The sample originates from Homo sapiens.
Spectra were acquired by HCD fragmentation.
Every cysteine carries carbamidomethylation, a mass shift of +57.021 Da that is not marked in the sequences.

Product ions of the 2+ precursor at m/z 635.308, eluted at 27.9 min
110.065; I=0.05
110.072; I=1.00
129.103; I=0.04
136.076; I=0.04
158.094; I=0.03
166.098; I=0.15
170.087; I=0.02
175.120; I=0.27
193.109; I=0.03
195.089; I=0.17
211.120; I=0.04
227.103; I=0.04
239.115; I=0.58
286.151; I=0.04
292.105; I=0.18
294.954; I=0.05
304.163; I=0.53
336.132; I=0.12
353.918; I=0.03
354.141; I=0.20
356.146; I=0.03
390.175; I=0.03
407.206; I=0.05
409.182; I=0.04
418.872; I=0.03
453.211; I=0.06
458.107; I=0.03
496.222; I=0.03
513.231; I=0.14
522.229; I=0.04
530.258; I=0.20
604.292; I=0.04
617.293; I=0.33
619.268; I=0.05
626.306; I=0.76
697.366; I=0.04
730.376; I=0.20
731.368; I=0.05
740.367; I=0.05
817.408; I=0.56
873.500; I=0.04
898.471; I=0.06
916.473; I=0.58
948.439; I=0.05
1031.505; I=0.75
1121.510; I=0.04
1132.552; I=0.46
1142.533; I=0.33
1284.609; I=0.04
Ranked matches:
- HTDVSLSPEER | 0.99
Residues whose order the peaks leave open: P8-E9
Fragment ions: Imm-H (110.072) | y_1-NH3 (158.094) | y_1 (175.120) | a_2 (211.120) | internal PE (227.103) | b_2 (239.115) | y_2-H2O (286.151) | y_2 (304.163) | b_3-H2O (336.132) | b_3 (354.141) | internal PEE (356.146) | b_4 (453.211) | y_4-NH3 (513.231) | b_5-H2O (522.229) | y_4 (530.258) | y_5 (617.293) | prec-H2O(2+) (626.306) | y_6 (730.376) | b_7 (740.367) | y_7 (817.408) | y_8-H2O (898.471) | y_8 (916.473) | b_9-H2O (948.439) | y_9 (1031.505) | y_10 (1132.552)